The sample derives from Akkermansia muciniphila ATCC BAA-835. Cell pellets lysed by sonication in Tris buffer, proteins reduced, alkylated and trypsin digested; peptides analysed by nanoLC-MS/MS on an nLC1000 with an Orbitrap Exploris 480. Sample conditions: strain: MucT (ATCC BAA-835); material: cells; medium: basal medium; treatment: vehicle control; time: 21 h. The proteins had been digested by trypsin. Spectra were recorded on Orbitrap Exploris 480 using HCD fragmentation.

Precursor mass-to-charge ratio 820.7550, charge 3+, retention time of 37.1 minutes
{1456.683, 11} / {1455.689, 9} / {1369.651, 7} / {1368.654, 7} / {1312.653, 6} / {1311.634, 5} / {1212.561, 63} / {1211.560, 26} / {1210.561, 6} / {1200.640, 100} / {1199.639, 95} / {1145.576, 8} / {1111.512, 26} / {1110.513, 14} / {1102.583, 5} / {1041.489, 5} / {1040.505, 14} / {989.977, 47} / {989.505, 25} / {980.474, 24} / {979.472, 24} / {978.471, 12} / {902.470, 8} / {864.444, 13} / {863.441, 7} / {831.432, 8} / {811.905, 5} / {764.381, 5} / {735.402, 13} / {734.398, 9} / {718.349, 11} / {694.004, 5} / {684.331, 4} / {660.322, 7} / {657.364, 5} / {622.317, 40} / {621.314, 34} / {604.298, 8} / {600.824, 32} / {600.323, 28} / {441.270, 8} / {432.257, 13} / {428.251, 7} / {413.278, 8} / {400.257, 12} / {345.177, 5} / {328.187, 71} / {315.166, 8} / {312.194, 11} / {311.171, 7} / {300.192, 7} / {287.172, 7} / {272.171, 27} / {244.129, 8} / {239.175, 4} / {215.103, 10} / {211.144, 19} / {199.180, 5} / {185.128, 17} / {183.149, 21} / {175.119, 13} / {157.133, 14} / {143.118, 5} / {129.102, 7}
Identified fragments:
175.12 → y1
272.17 → y2
684.33 → y11++
989.98 → y17++
1040.51 → y18++
1145.58 → y20++
863.44 → b16-H2O++
143.12 → a2
First choice: AVPLTPGQTLDMEAYRNMLSPR
Reliability: 90%
Formula: C106H174N30O33S2 | Calculated monoisotopic mass: 2459.2301 Da | Precursor mass error: +5.3 ppm | Explained intensity: 11% | Protein match: Cysteine desulfurase (Amuc_0193, B2UM88) | Residues: 143-164 | Species: Akkermansia muciniphila | Observed mass: 2459.243 Da
Another precursor seems to contribute: VDIIPISALNGDGISR (2+), giving b2 215.10, b3 328.19, y4 432.26, b4 441.27, y7 718.35, y8 831.43, y9 902.47, y10 989.51, y11 1102.58, y12 1199.64